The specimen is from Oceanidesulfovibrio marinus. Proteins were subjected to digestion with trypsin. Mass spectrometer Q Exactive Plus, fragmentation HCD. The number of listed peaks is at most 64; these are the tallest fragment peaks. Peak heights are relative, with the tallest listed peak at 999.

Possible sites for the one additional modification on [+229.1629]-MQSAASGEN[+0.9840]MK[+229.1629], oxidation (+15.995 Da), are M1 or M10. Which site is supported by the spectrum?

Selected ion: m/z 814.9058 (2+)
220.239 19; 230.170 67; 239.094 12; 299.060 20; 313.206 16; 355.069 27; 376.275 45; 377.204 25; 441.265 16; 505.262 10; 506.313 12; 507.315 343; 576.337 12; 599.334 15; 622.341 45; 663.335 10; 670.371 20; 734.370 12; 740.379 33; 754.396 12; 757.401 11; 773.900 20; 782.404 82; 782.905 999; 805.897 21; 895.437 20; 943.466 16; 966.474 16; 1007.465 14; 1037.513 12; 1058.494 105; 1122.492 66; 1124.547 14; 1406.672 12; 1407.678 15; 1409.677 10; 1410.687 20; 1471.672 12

Checked against y2 at 507.315, y3 at 622.341 and b9 at 1122.492: M1 fits, no fit for M10. M1 bears the modification, and the peptide is [+229.1629]-M[+15.9949]QSAASGEN[+0.9840]MK[+229.1629].

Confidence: 0.99
Peak annotations:
ion	m/z
y1 +K[+229.1629]	376.275
y2 +M	507.315
y3 +N[+0.9840]	622.341
y6 +SGE	895.437
y7 +A	966.474
y8 +A	1037.513
y9 +S	1124.547
b1 +[+229.1629]-M[+15.9949]	377.204
b2 +Q	505.262
b4 +SA	663.335
b5 +A	734.370
b8 +SGE	1007.465
b9 +N[+0.9840]	1122.492
b2-CH4SO	441.265
b4-CH4SO	599.334
b5-CH4SO	670.371
b6-CH4SO	757.401
b8-CH4SO	943.466
b9-CH4SO	1058.494
p-CH4SO^2+	782.905
p-H2O^2+	805.897
whole tag	230.170